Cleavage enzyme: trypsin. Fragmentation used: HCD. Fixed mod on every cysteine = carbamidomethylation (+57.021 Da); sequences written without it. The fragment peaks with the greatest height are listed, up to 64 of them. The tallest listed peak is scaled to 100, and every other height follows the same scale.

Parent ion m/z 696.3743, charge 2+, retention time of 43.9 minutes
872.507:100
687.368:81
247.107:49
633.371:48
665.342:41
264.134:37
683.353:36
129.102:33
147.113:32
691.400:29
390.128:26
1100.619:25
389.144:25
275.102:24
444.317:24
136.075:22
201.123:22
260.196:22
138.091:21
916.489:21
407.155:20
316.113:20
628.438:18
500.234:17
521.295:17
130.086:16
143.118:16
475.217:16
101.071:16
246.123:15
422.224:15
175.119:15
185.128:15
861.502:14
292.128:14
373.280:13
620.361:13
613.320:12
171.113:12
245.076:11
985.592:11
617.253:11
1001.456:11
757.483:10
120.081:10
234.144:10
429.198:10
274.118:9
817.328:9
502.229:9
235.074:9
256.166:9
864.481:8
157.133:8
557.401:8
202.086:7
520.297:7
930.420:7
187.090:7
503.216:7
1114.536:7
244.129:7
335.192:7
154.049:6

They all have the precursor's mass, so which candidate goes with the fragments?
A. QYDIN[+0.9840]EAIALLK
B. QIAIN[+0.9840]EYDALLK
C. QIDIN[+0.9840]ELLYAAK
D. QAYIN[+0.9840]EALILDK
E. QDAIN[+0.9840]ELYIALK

Which one? A, QYDIN[+0.9840]EAIALLK. Matches (b and y ions) = 12 for A, 4 for B, 1 for C, 2 for D and 3 for E.

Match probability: 0.99
Peak assignments:
mz,ion
872.507,y_8
687.368,precursor-H2O^2
264.134,a_2
129.102,y_1-H2O
147.113,y_1
390.128,b_3-NH3
1100.619,y_10
389.144,b_3-H2O
275.102,b_2-NH3
444.317,y_4
136.075,immonium Y
260.196,y_2
407.155,b_3
316.113,N[+0.9840]EA internal
628.438,y_6
130.086,y_1-NH3
101.071,a_1
185.128,AI internal
292.128,b_2
373.280,y_3
245.076,N[+0.9840]E internal
985.592,y_9
617.253,b_5-H2O
1001.456,b_9-H2O
757.483,y_7
429.198,IN[+0.9840]EA internal
274.118,b_2-H2O
817.328,b_7-H2O
502.229,b_4-H2O
256.166,AIA internal
157.133,AI-CO internal
557.401,y_5
930.420,b_8-H2O
503.216,b_4-NH3
1114.536,b_10-H2O